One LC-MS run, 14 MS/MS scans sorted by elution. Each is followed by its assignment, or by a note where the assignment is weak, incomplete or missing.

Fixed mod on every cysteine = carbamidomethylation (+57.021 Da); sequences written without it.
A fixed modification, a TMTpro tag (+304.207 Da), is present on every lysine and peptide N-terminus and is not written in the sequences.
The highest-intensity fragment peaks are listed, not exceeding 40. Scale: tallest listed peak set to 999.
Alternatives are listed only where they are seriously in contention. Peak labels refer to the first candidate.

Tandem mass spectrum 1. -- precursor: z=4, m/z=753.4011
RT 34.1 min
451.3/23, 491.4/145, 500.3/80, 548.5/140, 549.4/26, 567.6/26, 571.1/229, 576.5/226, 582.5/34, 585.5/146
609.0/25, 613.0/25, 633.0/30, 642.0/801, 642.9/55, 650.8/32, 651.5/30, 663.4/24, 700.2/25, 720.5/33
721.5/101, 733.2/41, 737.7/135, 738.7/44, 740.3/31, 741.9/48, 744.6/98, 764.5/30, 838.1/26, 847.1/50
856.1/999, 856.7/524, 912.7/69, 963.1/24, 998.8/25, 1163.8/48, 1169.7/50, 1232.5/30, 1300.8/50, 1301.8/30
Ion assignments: 451.3 -> y1 +K; 548.5 -> y2 +P; 663.4 -> y3 +D; 613.0 -> y5++ +EK; 720.5 -> y7++ +SQ; 856.1 -> y10++ +PSS; 571.1 -> y10+++; 963.1 -> y12++ +TI; 651.5 -> b3 +MSQ; 1300.8 -> b9; 1169.7 -> b8-H2O; 642.0 -> b9-H2O++; 549.4 -> y2 M+1; 1301.8 -> b9 M+1
Sequence: MSQCTSSTIPSSSQEKDPK
Confidence: confident
PTMs: only the fixed ones; Intensity explained: 54%; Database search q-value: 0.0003

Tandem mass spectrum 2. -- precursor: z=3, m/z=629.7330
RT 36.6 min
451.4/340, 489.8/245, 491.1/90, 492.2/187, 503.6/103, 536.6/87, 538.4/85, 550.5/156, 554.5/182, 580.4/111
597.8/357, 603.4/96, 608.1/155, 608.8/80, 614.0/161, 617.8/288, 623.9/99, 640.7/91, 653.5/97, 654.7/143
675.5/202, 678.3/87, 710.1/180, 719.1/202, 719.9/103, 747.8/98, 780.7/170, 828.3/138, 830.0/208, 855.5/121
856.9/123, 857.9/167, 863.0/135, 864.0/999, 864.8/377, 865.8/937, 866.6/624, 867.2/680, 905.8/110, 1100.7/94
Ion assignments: 451.4 -> y1 +K; 580.4 -> y2 +E; 489.8 -> b3++ +KIQ; 554.5 -> b4++ +E; 597.8 -> b5++ +S; 654.7 -> b6++ +I; 719.1 -> b7++ +E; 675.5 -> y3-H2O; 710.1 -> b7-H2O++; 623.9 -> prec-H2O+++
Sequence: KIQESIEK
Confidence: confident
PTMs: only the fixed ones; Intensity explained: 23%; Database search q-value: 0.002

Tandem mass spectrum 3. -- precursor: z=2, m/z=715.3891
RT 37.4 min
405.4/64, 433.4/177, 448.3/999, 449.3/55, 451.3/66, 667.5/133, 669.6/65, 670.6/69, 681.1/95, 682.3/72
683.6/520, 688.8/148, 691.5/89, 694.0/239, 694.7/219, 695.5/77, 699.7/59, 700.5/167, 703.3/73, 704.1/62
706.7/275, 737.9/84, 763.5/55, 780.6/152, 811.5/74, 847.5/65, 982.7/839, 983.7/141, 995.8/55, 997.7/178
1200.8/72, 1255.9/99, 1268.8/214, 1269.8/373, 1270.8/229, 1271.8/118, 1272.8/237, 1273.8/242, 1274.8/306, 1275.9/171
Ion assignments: 448.3 -> y4; 997.7 -> y9; 433.4 -> b1 +Q; 667.5 -> b3 +SF; 780.6 -> b4 +L; 982.7 -> b6 +SD; 1255.9 -> b9 +SSV; 405.4 -> a1; 706.7 -> prec-H2O++; 449.3 -> y4 M+1; 983.7 -> b6 M+1
Sequence: QSFLSDSSVR
Confidence: confident
PTMs: only the fixed ones; Intensity explained: 42%; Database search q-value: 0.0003

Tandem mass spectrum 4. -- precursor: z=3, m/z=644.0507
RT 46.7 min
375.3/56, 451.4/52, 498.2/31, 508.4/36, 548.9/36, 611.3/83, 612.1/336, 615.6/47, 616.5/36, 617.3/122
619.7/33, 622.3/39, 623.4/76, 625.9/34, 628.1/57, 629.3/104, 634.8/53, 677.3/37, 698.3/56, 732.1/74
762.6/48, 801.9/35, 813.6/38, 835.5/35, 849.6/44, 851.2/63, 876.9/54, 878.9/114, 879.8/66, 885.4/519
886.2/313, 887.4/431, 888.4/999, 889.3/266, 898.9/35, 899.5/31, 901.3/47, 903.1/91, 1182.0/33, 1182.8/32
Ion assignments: 375.3 -> y4++; 617.3 -> y8++; 732.1 -> y10++ +TE; 698.3 -> b3 +YTE; 878.9 -> b10++
Sequence: YTELQLEAAKR
Confidence: probable
PTMs: only the fixed ones; Intensity explained: 9%; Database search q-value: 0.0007

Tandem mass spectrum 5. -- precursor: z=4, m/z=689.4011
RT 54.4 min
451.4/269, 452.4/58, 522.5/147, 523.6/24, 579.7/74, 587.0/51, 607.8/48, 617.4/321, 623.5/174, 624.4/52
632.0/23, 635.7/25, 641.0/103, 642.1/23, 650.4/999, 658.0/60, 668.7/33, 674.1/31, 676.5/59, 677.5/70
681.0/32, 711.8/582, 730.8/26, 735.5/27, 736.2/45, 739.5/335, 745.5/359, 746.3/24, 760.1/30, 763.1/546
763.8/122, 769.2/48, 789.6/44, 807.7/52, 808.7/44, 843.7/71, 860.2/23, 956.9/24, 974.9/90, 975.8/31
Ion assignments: 451.4 -> y1 +K; 522.5 -> y2 +A; 623.5 -> y3 +T; 617.4 -> b10+++; 974.9 -> b11++ +V; 650.4 -> b11+++; 745.5 -> b14+++ +LAT; 676.5 -> y4-H2O; 677.5 -> y4-NH3; 789.6 -> y5-H2O; 711.8 -> y10++ or b13+++; 452.4 -> y1 M+1; 523.6 -> y2 M+1; 624.4 -> y3 M+1
Sequence: SKEELHQDCLVLATAK
Confidence: confident
PTMs: only the fixed ones; Intensity explained: 62%; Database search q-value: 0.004

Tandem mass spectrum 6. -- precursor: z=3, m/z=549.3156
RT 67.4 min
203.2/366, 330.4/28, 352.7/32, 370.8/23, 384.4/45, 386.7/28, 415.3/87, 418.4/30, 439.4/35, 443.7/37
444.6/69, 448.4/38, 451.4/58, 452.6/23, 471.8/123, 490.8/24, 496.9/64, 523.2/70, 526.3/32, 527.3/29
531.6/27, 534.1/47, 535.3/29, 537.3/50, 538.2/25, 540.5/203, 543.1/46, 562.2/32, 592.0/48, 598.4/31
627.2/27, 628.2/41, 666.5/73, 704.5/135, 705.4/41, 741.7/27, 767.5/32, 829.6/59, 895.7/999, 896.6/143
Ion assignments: 444.6 -> y4; 704.5 -> y6 +PY; 352.7 -> y6++; 543.1 -> y10++; 829.6 -> b5; 415.3 -> b5++; 471.8 -> b6++ +L; 705.4 -> y6 M+1
Sequence: EQPLGLPYPATR
Confidence: probable
PTMs: only the fixed ones; Intensity explained: 18%; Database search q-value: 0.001

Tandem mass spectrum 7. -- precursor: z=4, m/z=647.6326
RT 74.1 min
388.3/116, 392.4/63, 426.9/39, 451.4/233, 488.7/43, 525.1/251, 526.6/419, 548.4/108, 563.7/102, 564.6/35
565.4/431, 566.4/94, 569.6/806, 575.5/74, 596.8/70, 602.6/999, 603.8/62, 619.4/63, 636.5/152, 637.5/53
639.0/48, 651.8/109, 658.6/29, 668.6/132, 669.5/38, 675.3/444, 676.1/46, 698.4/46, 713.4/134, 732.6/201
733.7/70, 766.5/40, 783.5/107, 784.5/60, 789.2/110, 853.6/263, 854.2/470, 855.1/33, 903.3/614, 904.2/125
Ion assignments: 451.4 -> y1 +K; 565.4 -> y2 +N; 636.5 -> y3 +A; 783.5 -> y4 +F; 426.9 -> b2++ +DK; 525.1 -> b4++ +PV; 575.5 -> b5++ +T; 668.6 -> b7++ +GE; 732.6 -> b8++ +Q; 789.2 -> b9++ +I; 853.6 -> b10++ +E; 903.3 -> b11++ +V; 548.4 -> y2-NH3; 619.4 -> y3-NH3; 766.5 -> y4-NH3; 566.4 -> y2 M+1; 637.5 -> y3 M+1; 784.5 -> y4 M+1
Sequence: DKPVTGEQIEVFANK
Confidence: confident
PTMs: only the fixed ones; Intensity explained: 41%; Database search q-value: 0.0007

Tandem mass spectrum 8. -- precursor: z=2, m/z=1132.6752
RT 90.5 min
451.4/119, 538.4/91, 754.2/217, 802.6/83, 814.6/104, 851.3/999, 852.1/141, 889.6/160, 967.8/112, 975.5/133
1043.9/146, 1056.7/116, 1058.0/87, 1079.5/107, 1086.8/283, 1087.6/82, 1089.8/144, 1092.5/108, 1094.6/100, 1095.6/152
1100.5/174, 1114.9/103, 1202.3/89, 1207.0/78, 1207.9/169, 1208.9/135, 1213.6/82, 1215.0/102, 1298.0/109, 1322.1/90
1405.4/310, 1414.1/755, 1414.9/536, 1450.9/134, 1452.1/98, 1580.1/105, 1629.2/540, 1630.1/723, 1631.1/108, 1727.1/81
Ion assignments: 451.4 -> y1 +K; 538.4 -> y2 +S; 814.6 -> y4 +EF; 1056.7 -> y6 +LE; 1298.0 -> y8 +QI; 967.8 -> b3 +TKE; 1208.9 -> b5 +QI; 1322.1 -> b6 +L; 1450.9 -> b7 +E; 1580.1 -> b8 +E; 1727.1 -> b9 +F; 1452.1 -> b7 M+1
Sequence: TKEQILEEFSK
Confidence: probable
PTMs: only the fixed ones; Intensity explained: 16%; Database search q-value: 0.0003

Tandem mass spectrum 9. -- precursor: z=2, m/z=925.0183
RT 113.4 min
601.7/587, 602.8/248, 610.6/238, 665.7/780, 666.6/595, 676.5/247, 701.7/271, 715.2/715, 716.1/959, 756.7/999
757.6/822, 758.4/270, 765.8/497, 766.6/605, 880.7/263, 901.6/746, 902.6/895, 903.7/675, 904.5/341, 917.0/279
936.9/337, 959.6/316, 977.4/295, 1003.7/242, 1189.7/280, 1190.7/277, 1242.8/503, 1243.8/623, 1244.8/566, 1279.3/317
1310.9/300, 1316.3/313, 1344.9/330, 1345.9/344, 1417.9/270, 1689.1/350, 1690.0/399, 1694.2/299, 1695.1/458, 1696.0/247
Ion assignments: 1189.7 -> y10; 917.0 -> prec-NH3++
Sequence: QNIENVSVEMLLR
Confidence: possible

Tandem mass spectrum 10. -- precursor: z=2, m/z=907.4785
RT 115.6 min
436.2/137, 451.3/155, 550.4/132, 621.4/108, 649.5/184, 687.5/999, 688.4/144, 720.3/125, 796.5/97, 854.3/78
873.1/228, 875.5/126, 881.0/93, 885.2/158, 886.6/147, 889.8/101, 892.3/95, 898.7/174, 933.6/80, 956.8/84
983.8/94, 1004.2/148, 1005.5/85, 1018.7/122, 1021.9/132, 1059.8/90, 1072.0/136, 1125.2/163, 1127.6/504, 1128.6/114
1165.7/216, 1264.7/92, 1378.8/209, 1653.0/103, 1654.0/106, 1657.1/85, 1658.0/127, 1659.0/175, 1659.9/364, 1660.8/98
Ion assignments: 687.5 -> y6; 1018.7 -> y9 +DTD; 1165.7 -> y10 +F; 1264.7 -> y11 +V; 1378.8 -> y12 +N; 436.2 -> b1 +M; 550.4 -> b2 +N; 649.5 -> b3 +V; 796.5 -> b4 +F; 1127.6 -> b7 +DTD; 886.6 -> y8-NH3; 621.4 -> a3; 898.7 -> prec-H2O++; 688.4 -> y6 M+1; 1128.6 -> b7 M+1
Sequence: MNVFDTDLQALSR
Confidence: probable
PTMs: only the fixed ones; Intensity explained: 51%; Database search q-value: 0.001

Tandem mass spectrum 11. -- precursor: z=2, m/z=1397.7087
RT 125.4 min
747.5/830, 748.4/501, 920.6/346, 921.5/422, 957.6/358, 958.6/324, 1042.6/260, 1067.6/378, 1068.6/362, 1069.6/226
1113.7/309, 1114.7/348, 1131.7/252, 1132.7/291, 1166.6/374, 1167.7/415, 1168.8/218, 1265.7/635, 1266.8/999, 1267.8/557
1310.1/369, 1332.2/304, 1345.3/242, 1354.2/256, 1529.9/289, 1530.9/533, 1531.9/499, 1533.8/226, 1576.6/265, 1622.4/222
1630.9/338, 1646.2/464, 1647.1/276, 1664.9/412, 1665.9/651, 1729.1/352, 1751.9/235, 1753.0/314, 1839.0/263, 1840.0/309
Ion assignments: 920.6 -> y9; 1067.6 -> y10 +F; 1166.6 -> y11 +V; 1265.7 -> y12 +V; 747.5 -> b4; 957.6 -> b6 +PI; 1131.7 -> b8 +SS; 1529.9 -> b11 +PWD; 1113.7 -> b8-H2O; 1114.7 -> b8-NH3; 748.4 -> b4 M+1
Sequence: GEQQPISSPWDVVFGTSGSEVQR
Confidence: probable
PTMs: only the fixed ones; Intensity explained: 30%; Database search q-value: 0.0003

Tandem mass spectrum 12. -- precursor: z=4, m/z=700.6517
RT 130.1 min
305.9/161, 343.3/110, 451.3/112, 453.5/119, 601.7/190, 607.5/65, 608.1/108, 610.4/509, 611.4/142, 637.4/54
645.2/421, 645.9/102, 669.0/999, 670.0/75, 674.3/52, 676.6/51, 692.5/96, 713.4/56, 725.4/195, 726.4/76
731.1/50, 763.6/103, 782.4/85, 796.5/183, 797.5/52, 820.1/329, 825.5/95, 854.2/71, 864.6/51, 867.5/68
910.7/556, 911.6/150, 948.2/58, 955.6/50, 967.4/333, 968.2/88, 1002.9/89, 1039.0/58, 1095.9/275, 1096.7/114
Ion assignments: 343.3 -> y3 +PAR; 610.4 -> y6 +PGL; 305.9 -> y6++; 725.4 -> y7 +D; 796.5 -> y8 +A; 867.5 -> y9 +A; 731.1 -> y14++; 864.6 -> y17++ +PGL; 854.2 -> b14++; 910.7 -> b15++ +L; 967.4 -> b16++ +L; 1002.9 -> b17++ +A; 1095.9 -> b19++ +AD; 611.4 -> y6 M+1; 726.4 -> y7 M+1; 797.5 -> y8 M+1
Sequence: ALVNLAADPGLHETLLAADPGLPAR
Confidence: probable
PTMs: only the fixed ones; Intensity explained: 45%; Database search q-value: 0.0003

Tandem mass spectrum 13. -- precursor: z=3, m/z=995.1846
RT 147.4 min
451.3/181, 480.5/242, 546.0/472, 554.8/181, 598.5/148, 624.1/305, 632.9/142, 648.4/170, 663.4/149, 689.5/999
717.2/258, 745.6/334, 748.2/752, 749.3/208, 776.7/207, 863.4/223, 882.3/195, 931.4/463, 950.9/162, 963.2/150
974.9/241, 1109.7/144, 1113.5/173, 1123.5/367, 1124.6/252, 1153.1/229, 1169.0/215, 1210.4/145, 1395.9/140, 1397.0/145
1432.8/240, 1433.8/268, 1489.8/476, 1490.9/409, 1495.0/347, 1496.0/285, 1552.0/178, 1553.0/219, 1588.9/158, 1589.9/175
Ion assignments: 648.4 -> y6; 863.4 -> y8 +NT; 1123.5 -> y10 +EM; 1432.8 -> y13 +PLV; 717.2 -> y13++; 1489.8 -> y14 +G; 745.6 -> y14++; 1588.9 -> y15 +V; 663.4 -> b4; 598.5 -> b10++; 1395.9 -> b12 +SI; 1495.0 -> b13 +V; 748.2 -> b13++; 1552.0 -> b14 +G; 776.7 -> b14++; 931.4 -> b17++ +PLV; 1169.0 -> b21++; 451.3 -> a2; 1124.6 -> y10 M+1; 1433.8 -> y13 M+1; 1490.9 -> y14 M+1; 1496.0 -> b13 M+1; 1589.9 -> y15 M+1
Sequence: SSLAASSSLSSIVGPLVEMNTGEAESR
Confidence: probable
PTMs: only the fixed ones; Intensity explained: 60%; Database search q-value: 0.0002

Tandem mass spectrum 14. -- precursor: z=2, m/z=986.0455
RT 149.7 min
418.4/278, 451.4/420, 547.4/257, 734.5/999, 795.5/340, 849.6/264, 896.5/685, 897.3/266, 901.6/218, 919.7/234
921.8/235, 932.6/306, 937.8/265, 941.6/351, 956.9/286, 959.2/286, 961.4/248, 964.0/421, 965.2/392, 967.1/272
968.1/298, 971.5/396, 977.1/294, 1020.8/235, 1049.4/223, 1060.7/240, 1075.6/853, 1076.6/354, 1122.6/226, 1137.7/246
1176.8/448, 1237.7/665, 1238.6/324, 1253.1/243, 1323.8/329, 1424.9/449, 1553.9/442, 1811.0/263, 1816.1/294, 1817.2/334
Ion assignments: 451.4 -> y3 +LYR; 734.5 -> y6 +IVA; 849.6 -> y7 +D; 1075.6 -> y9 +PE; 1176.8 -> y10 +T; 1323.8 -> y11 +F; 1424.9 -> y12 +T; 1553.9 -> y13 +E; 418.4 -> b1 +L; 547.4 -> b2 +E; 795.5 -> b4 +TF; 896.5 -> b5 +T; 1122.6 -> b7 +PE; 1237.7 -> b8 +D; 977.1 -> prec-H2O++; 1076.6 -> y9 M+1; 1238.6 -> b8 M+1
Sequence: LETFTPEDIVALYR
Confidence: confident
PTMs: only the fixed ones; Intensity explained: 54%; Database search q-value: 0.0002

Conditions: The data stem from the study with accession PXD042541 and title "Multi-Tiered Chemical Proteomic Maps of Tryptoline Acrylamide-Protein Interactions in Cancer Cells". Species sampled: Homo sapiens. Conditions of this sample: strain: Ramos; material: cells. The digest was prepared with trypsin. Fragmentation was done with CID. Fragments were measured at unit resolution, so match them within 0.5 m/z.